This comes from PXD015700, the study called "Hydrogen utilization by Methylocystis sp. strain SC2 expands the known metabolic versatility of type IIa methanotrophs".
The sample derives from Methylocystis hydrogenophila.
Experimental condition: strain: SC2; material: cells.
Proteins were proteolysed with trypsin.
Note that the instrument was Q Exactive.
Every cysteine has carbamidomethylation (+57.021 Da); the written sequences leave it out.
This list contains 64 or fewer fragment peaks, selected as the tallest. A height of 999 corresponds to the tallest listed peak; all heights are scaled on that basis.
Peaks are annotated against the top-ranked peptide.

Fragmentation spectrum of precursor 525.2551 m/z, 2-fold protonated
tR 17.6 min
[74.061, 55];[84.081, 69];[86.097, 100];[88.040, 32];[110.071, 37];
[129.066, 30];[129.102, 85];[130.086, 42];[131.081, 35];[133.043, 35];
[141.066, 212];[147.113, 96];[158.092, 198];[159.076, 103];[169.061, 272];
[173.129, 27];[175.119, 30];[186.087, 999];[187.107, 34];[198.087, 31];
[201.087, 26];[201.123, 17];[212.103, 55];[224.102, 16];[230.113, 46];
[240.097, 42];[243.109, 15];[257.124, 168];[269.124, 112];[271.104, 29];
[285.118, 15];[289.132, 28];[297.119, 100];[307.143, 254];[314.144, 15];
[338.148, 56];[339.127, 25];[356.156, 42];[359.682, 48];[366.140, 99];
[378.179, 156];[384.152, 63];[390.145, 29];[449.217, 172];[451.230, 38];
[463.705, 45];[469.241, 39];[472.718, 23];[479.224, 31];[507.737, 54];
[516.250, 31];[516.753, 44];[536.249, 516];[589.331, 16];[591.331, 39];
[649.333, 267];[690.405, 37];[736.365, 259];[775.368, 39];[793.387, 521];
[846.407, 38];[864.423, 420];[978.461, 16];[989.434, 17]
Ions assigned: y1 147.113; y2 307.143; y3 378.179; y4 449.217; y5 536.249; y6 649.333; y7 736.365; y8 793.387; y9 864.423; y10 978.461; b2 186.087; b3 257.124; b4 314.144; y1-H2O 129.102; y1-NH3 130.086; y2-H2O 289.132; y7-H2O++ 359.682; y8-H2O 775.368; y9-H2O 846.407; b2-NH3 169.061; b3-NH3 240.097; b4-NH3 297.119; b5-NH3 384.152; a2 158.092; prec-H2O++ 516.250; int AG 129.066; int SA-CO 131.081; int SA-H2O 141.066; int SA 159.076; int SI-CO 173.129; int SI 201.123; int SAA-H2O 212.103; int SAA 230.113; int NAG 243.109; int SAAC 390.145; K-NH3 immonium 84.081; L/I immonium 86.097; C(cam) immonium 133.043
Possible sequences:
1. ANAGSISAACK (confident)
Precursor mass error: -1.4 ppm | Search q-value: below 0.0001 | Protein match: Cysteine rich repeat-containing protein (EHO51_12245, A0A3G8M9F0) | Observed mass: 1048.496 Da | Order not shown by the fragments: none